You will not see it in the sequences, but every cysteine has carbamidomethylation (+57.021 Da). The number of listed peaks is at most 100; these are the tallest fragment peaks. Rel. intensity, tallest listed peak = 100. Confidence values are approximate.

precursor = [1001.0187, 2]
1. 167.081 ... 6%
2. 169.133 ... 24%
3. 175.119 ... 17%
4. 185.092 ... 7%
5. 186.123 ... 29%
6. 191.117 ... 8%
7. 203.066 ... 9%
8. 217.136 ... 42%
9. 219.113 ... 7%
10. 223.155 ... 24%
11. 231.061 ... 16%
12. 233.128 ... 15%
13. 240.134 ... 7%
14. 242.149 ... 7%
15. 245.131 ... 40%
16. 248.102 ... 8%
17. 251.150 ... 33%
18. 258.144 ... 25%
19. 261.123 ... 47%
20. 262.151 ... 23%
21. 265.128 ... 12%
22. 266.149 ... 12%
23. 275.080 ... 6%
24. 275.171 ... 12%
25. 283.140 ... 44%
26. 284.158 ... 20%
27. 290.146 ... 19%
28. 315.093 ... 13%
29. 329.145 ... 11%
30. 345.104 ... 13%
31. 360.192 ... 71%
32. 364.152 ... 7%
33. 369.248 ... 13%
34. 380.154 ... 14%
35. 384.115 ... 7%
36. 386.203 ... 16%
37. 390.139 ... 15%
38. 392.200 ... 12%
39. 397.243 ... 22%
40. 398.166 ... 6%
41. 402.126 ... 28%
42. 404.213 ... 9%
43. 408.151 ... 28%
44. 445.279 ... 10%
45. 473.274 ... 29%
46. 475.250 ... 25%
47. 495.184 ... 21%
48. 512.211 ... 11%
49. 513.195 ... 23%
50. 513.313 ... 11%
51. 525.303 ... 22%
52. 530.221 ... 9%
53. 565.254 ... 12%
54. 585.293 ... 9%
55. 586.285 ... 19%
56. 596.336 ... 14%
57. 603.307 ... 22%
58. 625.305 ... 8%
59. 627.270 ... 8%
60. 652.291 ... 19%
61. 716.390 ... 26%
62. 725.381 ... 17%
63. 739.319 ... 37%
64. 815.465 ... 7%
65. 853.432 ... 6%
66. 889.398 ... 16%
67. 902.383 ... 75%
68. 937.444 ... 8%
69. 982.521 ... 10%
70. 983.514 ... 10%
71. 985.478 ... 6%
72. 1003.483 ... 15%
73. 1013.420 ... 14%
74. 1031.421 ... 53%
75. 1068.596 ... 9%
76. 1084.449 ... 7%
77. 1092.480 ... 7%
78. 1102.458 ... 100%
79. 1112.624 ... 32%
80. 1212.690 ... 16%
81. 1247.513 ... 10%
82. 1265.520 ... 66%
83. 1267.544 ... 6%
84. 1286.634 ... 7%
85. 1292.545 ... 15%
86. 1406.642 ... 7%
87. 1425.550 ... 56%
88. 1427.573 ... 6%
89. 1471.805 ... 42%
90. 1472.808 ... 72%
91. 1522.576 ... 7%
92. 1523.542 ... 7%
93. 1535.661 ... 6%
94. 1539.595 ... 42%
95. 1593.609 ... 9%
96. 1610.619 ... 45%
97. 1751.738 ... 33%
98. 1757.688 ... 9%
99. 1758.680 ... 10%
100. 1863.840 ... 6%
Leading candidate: DDNGKPYVLPSVLQAEQK
Posterior probability: 99%
Bonds covered: 12 of 17; Observed mass: 2000.023 Da
Annotation:
a2	203.066
b2	231.061
y2-NH3	258.144
y2	275.171
b3	345.104
b4-H2O	384.115
y3-H2O	386.203
b4	402.126
y3	404.213
y4	475.250
b5-H2O	512.211
b5-NH3	513.195
b5	530.221
y5-H2O	585.293
y5-NH3	586.285
y5	603.307
b6	627.270
y6	716.390
y7	815.465
b8	889.398
y9-NH3	982.521
y10	1112.624
y13	1471.805
y13 13C	1472.808
Probable second peptide in the scan: LMFANCYAEYSSSSESR, 2+, precursor 1001.42. Ions: y1 175.119, b2 245.131, y2 262.151, b3 392.200, y5 565.254, y6 652.291, y7 739.319, y8 902.383, y9 1031.421, y10 1102.458, y11 1265.520, y12 1425.550, y13 1539.595

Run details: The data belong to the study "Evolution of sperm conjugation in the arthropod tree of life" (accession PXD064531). Sample conditions: organism: Cuerna striata; material: spermatostyles (pooled from several males); extract: SDS-PAGE gel slice, in-gel tryptic digest; fraction: gel slice 3. Enzymatic digestion was performed using trypsin. Analysis was carried out on Orbitrap Fusion Lumos.